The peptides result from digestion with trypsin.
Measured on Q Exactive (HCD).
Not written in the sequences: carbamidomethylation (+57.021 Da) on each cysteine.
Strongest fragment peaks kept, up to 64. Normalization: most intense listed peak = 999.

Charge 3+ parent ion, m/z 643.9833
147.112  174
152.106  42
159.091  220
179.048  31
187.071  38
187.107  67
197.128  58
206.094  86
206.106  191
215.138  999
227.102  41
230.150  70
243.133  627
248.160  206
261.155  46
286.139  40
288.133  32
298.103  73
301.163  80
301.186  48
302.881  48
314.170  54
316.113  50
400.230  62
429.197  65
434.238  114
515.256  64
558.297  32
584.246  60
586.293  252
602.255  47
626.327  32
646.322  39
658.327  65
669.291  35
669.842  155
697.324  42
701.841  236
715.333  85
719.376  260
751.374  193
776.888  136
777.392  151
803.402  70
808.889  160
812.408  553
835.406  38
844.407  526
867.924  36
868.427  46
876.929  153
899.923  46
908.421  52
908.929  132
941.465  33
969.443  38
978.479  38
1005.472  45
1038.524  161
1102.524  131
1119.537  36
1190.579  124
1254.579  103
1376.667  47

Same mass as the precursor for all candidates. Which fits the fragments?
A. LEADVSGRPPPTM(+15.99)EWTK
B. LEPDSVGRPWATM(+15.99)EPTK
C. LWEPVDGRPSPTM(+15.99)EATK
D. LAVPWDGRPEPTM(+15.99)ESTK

Answer A: LEADVSGRPPPTM(+15.99)EWTK. Compare the matched b and y ions: 15 for A, 5 for B, 5 for C and 3 for D.

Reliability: 0.99
Fragment assignments: 147.112 [y1], 159.091 [imm W], 187.071 [int AD], 187.107 [int VS], 215.138 [a2], 230.150 [y2-H2O], 243.133 [b2], 248.160 [y2], 286.139 [int ADV], 288.133 [int WT], 298.103 [int EAD-H2O], 301.163 [int SGR], 314.170 [b3], 316.113 [int EAD], 400.230 [int VSGR], 429.197 [b4], 434.238 [y3], 626.327 [y11-CH4SO²⁺], 646.322 [y5-CH4SO], 658.327 [y11²⁺], 669.291 [int PPPTM(+15.99)E], 669.842 [y12-CH4SO²⁺], 701.841 [y12²⁺], 719.376 [y13-CH4SO²⁺], 751.374 [y13²⁺], 776.888 [y14-CH4SO²⁺], 777.392 [y14-CH4SO²⁺ 13C], 808.889 [y14²⁺], 812.408 [y15-CH4SO²⁺], 835.406 [y15-H2O²⁺], 844.407 [y15²⁺], 876.929 [y16-CH4SO²⁺], 899.923 [y16-H2O²⁺], 908.421 [y7], 908.929 [y16²⁺], 941.465 [y8-CH4SO], 1005.472 [y8], 1038.524 [y9-CH4SO], 1102.524 [y9]